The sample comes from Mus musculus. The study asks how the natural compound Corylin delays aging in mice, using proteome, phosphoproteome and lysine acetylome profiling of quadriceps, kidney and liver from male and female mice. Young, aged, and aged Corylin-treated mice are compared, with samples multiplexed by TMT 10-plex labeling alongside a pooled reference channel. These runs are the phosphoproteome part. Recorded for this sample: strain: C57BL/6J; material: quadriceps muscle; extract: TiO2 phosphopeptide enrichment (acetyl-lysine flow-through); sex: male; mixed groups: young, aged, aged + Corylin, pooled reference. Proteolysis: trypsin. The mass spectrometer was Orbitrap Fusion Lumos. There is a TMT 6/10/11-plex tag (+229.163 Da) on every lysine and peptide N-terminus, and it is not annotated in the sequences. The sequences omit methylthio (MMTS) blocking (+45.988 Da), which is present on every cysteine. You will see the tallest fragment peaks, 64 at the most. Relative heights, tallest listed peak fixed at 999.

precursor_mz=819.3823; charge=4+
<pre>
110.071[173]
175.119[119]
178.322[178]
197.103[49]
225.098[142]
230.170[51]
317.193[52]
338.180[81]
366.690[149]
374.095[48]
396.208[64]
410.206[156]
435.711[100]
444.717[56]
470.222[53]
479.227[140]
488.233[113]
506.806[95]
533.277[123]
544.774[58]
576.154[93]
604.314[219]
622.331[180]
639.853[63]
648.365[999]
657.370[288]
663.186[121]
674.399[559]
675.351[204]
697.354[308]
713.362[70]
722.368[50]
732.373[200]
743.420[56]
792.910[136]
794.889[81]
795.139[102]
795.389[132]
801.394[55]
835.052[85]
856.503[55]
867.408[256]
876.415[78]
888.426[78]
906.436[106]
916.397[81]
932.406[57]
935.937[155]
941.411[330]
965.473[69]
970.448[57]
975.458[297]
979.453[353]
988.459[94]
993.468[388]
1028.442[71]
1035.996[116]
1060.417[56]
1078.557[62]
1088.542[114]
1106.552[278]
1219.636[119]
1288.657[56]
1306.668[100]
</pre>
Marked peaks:
mz,ion
175.12,y1 +R
317.19,y3 +AA
674.40,y6 +PFL
697.35,y12^2+
916.40,y16^2+
1028.44,y18^2+ +SH
533.28,b3 +SSE
604.31,b4 +A
675.35,b5 +A
732.37,b6 +G
906.44,b8 +SS
993.47,b9 +S
1106.55,b10 +L
1219.64,b11 +I
1306.67,b12 +S
722.37,b13^2+ +H
941.41,b17^2+
657.37,y6-NH3
743.42,y7-H3PO4
856.50,y8-H3PO4
506.81,y9-H3PO4^2+
648.37,y12-H3PO4^2+
792.91,y15-H3PO4^2+
935.94,y17-H3PO4^2+
979.45,y18-H3PO4^2+
1036.00,y19-H3PO4^2+
801.39,b7-H2O
888.43,b8-H2O
975.46,b9-H2O
1088.54,b10-H2O
1288.66,b12-H2O
713.36,b13-H2O^2+
932.41,b17-H2O^2+
965.47,a9
1078.56,a10
794.89,prec-H3PO4^4+
197.10,internal-SH-CO
225.10,internal-SH
338.18,internal-ISH
374.10,internal-SHC
110.07,imm(H)
230.17,tag ion
795.14,prec-H3PO4^4+ isotope
795.39,prec-H3PO4^4+ 2nd isotope
ID: SSEAAGSSSLISHCSSDPADRLS[Phospho]PFLAAR (prob. 99%)
Elemental formula: C130[13C]4H218N38[15N]O50PS2; Theoretical neutral mass: 3273.4998 Da; Precursor mass error: +0.1 ppm; Intensity explained: 77%; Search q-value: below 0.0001; From protein: TBC1 domain family member 24 (Tbc1d24, Q3UUG6); Measured neutral mass: 3273.500 Da; Stretches of unproven order: S1-E3, C14-D17, P18-S23, P24-L26